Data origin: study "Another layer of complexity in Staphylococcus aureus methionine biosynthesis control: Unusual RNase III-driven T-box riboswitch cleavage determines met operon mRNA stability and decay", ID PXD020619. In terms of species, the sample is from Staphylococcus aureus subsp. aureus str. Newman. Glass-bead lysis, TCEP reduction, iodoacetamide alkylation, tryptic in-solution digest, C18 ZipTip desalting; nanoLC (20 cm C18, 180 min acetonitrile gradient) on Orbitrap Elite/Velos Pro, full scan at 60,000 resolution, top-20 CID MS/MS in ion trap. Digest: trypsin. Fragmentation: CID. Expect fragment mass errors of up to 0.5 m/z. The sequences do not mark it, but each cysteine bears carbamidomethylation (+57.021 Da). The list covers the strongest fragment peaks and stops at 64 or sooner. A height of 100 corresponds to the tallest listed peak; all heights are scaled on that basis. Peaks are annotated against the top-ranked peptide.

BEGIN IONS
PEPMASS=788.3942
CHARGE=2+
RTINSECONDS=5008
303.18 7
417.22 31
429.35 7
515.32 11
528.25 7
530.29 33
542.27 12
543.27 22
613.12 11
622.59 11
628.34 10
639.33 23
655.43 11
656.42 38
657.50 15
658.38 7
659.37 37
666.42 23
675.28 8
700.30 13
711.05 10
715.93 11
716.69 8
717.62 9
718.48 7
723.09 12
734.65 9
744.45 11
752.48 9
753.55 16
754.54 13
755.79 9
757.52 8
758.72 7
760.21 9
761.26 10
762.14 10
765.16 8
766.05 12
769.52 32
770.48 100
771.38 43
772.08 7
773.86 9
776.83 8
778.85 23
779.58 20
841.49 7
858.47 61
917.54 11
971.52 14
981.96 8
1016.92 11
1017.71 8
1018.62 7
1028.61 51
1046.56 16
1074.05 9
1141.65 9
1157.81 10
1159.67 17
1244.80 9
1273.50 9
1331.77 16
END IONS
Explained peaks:
- y2+, 303.18
- y3+, 417.22
- y4+, 530.29
- y5+, 659.37
- y7+, 858.47
- y8+, 971.52
- y9+, 1028.61
- y12+, 1331.77
- y12++, 666.42
- y13++, 723.09
- b9+, 917.54
- b10+, 1046.56
- b11+, 1159.67
- b12+, 1273.50
- y7-NH3+, 841.49
- b7-H2O+, 700.30
- b11-H2O+, 1141.65
- prec-H2O++, 779.58
Match: MLSSEGLAQELNQR (confidence 99%)
Modifications: none | Theoretical neutral mass: 1574.7723 Da | Matched intensity: 37% | Bonds covered: 9 of 13 | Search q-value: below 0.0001 | Species: Staphylococcus aureus